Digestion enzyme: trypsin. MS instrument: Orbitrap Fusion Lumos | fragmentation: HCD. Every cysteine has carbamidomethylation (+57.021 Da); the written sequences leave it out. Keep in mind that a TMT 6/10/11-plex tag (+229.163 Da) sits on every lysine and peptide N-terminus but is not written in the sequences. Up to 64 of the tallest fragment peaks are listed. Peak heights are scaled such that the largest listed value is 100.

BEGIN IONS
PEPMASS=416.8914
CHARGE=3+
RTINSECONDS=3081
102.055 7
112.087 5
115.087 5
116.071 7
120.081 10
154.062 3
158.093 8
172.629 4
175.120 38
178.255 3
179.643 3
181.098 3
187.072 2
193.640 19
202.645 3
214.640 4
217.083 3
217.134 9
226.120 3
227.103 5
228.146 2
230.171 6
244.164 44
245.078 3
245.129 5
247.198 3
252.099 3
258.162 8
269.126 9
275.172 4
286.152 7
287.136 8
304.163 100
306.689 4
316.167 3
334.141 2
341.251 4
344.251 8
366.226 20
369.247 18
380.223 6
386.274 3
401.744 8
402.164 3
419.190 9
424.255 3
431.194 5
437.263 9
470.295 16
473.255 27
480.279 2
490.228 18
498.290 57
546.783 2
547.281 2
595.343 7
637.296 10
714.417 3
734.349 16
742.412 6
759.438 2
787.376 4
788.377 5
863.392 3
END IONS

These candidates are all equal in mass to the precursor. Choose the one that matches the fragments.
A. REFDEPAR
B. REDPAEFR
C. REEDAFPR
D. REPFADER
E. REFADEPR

The answer is D. Matched ions (b and y): 6 for A, 7 for B, 6 for C, 14 for D and 6 for E.

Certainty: almost certain, 99%
Fragment assignments: E immonium (102.06), R-NH3 immonium (112.09), F immonium (120.08), y1-NH3 (158.09), y1 (175.12), int AD (187.07), b1++ (193.64), int DE-CO (217.08), int PF-CO (217.13), int EP (227.10), cleaved tag (230.17), int DE (245.08), int PF (245.13), b2++ (258.16), y2-H2O (286.15), y2-NH3 (287.14), y2 (304.16), b3++ (306.69), int PFA (316.17), int FAD (334.14), b4++ (380.22), b1 (386.27), y3-NH3 (402.16), y3 (419.19), int PFAD (431.19), b6++ (473.26), y4 (490.23), b2-NH3 (498.29), b3-NH3 (595.34), y5 (637.30), y6 (734.35), b4-NH3 (742.41), b4 (759.44), y7 (863.39)